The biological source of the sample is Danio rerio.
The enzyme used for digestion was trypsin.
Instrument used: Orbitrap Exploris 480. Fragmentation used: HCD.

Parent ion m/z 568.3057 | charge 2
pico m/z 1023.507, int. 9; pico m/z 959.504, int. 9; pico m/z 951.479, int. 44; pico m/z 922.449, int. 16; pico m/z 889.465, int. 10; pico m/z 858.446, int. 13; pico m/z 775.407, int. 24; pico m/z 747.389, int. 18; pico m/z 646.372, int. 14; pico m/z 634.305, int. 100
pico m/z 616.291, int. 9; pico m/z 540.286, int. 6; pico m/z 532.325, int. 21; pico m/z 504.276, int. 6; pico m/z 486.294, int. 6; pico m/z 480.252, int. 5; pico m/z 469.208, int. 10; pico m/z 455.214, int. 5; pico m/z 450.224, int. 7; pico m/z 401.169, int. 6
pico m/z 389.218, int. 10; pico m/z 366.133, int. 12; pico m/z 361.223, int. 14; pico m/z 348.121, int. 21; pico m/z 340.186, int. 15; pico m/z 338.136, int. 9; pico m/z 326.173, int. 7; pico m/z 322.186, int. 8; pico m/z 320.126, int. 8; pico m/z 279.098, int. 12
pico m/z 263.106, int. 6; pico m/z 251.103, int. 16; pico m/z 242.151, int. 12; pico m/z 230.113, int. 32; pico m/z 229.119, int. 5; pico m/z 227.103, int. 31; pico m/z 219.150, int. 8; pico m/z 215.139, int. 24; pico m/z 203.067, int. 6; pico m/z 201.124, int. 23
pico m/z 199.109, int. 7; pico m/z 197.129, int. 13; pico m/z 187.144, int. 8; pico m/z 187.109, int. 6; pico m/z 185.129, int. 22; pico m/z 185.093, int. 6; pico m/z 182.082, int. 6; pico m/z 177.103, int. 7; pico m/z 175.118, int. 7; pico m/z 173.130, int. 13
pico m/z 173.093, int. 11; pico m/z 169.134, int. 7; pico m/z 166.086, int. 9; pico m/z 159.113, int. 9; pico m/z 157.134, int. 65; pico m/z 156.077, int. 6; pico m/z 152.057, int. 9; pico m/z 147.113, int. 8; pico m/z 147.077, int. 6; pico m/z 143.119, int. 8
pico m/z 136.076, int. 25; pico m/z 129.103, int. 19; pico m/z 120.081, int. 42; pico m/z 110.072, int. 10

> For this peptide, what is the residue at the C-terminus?
Lysine, symbol K.

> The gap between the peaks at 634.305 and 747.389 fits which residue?
The gap amounts to 113.084; the matching residue is leucine or isoleucine (L/I) at residue mass 113.084.

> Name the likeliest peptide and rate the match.
AIGFIPSSESK
ID confidence: near certain, 99%

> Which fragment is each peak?
y(1): 147.113
y(4): 450.224
y(6): 634.305
y(7): 747.389
y(9): 951.479
b(2): 185.129
b(3): 242.151
b(4): 389.218
y(1)-18: 129.103
y(6)-18: 616.291
a(2): 157.134
a(4): 361.223
int. PSSE: 401.169
immonium F: 120.081

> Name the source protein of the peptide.
Galectin-8 isoform X1 (lgals8a, A0AC58I7C3), residues 146 to 156.

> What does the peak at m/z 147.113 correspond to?
The m/z 147.113 peak is y(1), meaning the last residue (K), charge 1+.